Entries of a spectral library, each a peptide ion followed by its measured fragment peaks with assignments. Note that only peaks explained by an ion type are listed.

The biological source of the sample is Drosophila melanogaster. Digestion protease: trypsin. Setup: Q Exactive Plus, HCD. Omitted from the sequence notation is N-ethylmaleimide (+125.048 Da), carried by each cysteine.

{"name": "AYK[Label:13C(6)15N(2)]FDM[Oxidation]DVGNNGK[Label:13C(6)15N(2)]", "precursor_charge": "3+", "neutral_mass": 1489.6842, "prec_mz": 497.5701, "mz": [120.081,136.076,137.117,155.127,172.072,207.113,212.149,235.108,300.180,309.165,326.192,440.234,448.191,476.235,480.230,525.165,596.326,596.801,619.791,628.800,678.334,710.333,711.352,831.375,895.374,1056.486,1120.484], "i": [13,100,76,14,8,94,18,20,10,9,14,11,17,8,16,6,24,20,10,46,7,23,22,9,48,6,7], "label": ["imm F","imm Y","y1-H2O","y1","int(GN)","a2","y2","b2","int(YK[Label:13C(6)15N(2)])","y3-NH3","y3","y4","b7 2+","precursor-CH4SO 3+","y5-NH3","int(FDM[Oxidation]D)","y6","y11-CH4SO 2+","y11-H2O 2+","y11 2+","y12-CH4SO 2+","y12 2+","y7","b7-CH4SO","b7","y10-CH4SO","y10"]}
Certainty: 99%

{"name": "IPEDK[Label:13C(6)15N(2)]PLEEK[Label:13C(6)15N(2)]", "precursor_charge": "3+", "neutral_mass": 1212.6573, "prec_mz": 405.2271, "mz": [84.045,86.097,102.055,137.117,155.127,183.149,211.144,266.159,284.170,312.178,342.130,367.532,478.240,493.262,502.268,541.788,550.794,623.350,759.460,874.485,1003.529], "i": [5,100,6,23,13,3,3,6,8,3,6,66,4,10,6,4,74,12,3,9,6], "label": ["imm E-H2O","imm L/I","imm E","y1-H2O","y1","a2","b2","y2-H2O","y2","y5 2+","int(PED)","y9 3+","int(PEDK[Label:13C(6)15N(2)])","y8-H2O 2+","y8 2+","y9-H2O 2+","y9 2+","y5","y6","y7","y8"]}
Certainty: 99%